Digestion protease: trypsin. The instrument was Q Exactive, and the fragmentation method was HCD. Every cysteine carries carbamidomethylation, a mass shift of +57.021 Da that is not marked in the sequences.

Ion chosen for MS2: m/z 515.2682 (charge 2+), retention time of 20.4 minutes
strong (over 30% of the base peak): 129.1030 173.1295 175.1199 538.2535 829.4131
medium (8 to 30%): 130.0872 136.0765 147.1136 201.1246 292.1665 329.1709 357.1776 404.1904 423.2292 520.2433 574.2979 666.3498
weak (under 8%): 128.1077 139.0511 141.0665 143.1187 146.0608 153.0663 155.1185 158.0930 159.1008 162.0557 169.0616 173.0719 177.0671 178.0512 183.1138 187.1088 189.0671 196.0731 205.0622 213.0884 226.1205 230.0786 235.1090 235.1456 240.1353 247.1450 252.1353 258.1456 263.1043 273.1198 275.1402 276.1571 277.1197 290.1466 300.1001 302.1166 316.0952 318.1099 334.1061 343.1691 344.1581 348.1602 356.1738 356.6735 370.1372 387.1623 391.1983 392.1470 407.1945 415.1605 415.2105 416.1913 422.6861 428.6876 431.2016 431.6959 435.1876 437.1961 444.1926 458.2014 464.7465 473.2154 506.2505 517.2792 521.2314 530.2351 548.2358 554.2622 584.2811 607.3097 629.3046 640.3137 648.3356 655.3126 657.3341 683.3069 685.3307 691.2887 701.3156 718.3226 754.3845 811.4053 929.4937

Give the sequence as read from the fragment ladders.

At charge 2+, a precursor m/z of 515.2682 gives a neutral mass of 1028.522 Da.

y-ion ladder, read starting at the C-terminus, from H2O plus a proton (19.018):
y1 147.1136: +128.0958 = K
y2 276.1571: +129.0435 = E
y3 423.2292: +147.0721 = F
y4 538.2535: +115.0243 = a gap consistent with D
y5 666.3498: +128.0963 = K
y6 829.4131: +163.0633 = Y
Beyond the last y ion, up to the whole peptide (MH+): 200.12 = tentatively L/I + S, or T + V, order unknown

b series, read from the N-terminus, starting from a proton (1.007):
b2 201.1246: +200.1173 = tentatively L/I + S, or T + V, order unknown
b ion 607.3097: +406.1851 = a stretch that the mass alone does not identify
b ion 754.3845: +147.0748 = F
Final b -> MH+ less water: 257.13 = tentatively A + W, or E + K, or R + T, order unknown

These singly charged ions give only part of the sequence: {200.1173}YK{115.0243}FEK.

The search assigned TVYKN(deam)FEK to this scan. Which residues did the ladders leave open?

TV accounts for the 200.1173 gap (calc. 200.116).
N(deam) accounts for the 115.0243 gap (calc. 115.027).
The whole peptide comes to 1028.518 Da, against 1028.522 measured.

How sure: 99%
Peak assignments: 129.10 -> y1-H2O+; 130.09 -> y1-NH3+; 136.08 -> imm(Y); 147.11 -> y1+; 173.13 -> a2+; 183.11 -> b2-H2O+; 201.12 -> b2+; 235.11 -> internal N(deam)F-CO; 258.15 -> y2-H2O+; 263.10 -> internal N(deam)F; 276.16 -> y2+; 277.12 -> internal FE; 292.17 -> internal YK; 391.20 -> internal KN(deam)F; 392.15 -> internal N(deam)FE; 407.19 -> internal YKN(deam); 415.21 -> y6++; 423.23 -> y3+; 464.75 -> y7++; 520.24 -> y4-H2O+; 521.23 -> y4-NH3+; 538.25 -> y4+; 554.26 -> internal YKN(deam)F; 607.31 -> b5+; 648.34 -> y5-H2O+; 666.35 -> y5+; 754.38 -> b6+; 811.41 -> y6-H2O+; 829.41 -> y6+